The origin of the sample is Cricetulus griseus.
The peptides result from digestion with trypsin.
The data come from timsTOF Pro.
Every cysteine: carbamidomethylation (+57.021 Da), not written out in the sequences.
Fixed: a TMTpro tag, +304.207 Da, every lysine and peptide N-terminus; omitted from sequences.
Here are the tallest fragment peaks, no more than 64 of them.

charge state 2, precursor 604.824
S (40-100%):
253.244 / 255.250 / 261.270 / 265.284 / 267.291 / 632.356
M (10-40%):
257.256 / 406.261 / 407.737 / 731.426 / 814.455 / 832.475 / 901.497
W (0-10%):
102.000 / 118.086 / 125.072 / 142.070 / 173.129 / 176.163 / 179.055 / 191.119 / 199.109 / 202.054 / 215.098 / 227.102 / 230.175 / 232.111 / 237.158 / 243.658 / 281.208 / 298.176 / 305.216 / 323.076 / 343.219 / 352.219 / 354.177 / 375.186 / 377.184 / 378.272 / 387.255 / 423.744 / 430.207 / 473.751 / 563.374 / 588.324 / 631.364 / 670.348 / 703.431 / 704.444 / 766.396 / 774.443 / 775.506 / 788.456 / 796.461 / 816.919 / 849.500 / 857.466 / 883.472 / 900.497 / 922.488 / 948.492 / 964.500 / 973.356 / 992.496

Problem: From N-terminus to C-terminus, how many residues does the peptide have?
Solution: Its length is 8 residues.

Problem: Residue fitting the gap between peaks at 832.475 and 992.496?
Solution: The difference is 160.021, which corresponds to cysteine (C) with carbamidomethylation, residue mass 160.031.

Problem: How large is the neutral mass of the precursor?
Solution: The value is 1207.633 Da, the product of (m/z − 1.00728) and 2.

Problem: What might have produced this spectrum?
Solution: TPEVTCVV - fairly high

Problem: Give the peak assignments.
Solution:
118.09,y1+
305.22,tag ion
377.18,y3+
406.26,b1+
632.36,b3+
703.43,a4+
731.43,b4+
814.46,b5-H2O+
832.48,b5+
992.50,b6+

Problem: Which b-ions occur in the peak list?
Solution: b1, b3, b4, b5 and b6.

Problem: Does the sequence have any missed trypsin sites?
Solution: No site was missed.

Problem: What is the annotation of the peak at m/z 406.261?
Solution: m/z 406.261 = b1+; the first residue (T), charge 1+.

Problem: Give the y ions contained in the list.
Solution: y1 and y3.